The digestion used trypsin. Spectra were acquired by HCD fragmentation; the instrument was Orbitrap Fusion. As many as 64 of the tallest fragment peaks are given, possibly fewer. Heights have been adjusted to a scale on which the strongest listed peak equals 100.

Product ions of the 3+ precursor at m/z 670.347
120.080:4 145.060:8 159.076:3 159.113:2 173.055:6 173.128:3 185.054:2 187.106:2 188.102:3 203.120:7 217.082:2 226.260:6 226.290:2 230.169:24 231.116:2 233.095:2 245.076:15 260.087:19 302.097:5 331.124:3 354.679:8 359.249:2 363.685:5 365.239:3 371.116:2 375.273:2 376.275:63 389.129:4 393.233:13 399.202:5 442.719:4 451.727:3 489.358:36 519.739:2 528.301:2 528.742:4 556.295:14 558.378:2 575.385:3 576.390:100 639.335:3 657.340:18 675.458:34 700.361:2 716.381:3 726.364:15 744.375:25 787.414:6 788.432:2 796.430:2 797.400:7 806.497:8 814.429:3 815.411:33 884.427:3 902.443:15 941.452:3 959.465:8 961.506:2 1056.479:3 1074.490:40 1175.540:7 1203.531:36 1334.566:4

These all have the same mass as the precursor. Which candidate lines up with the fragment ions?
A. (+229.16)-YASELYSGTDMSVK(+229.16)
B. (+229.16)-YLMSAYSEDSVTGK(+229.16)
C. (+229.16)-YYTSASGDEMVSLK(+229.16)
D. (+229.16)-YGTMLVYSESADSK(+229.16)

The answer is (+229.16)-YYTSASGDEMVSLK(+229.16), option C.

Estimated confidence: 0.99
Assigned peaks: int. SG (145.060); int. SA (159.076); int. VS-CO (159.113); int. GD (173.055); int. VS (187.106); int. MV-CO (203.120); int. DE-CO (217.082); intact tag (230.169); int. MV (231.116); int. DE (245.076); int. SGD (260.087); int. GDE (302.097); int. ASGD (331.124); y1-NH3 (359.249); a1 (365.239); y1 (376.275); int. SGDE (389.129); b1 (393.233); y2 (489.358); a2 (528.301); b2 (556.295); y3-H2O (558.378); y3 (576.390); b3-H2O (639.335); b3 (657.340); y4 (675.458); a4 (716.381); b4-H2O (726.364); b4 (744.375); a5 (787.414); b5-H2O (797.400); y5 (806.497); b5 (815.411); b6-H2O (884.427); b6 (902.443); b7-H2O (941.452); b7 (959.465); b8-H2O (1056.479); b8 (1074.490); a9 (1175.540); b9 (1203.531); b10 (1334.566)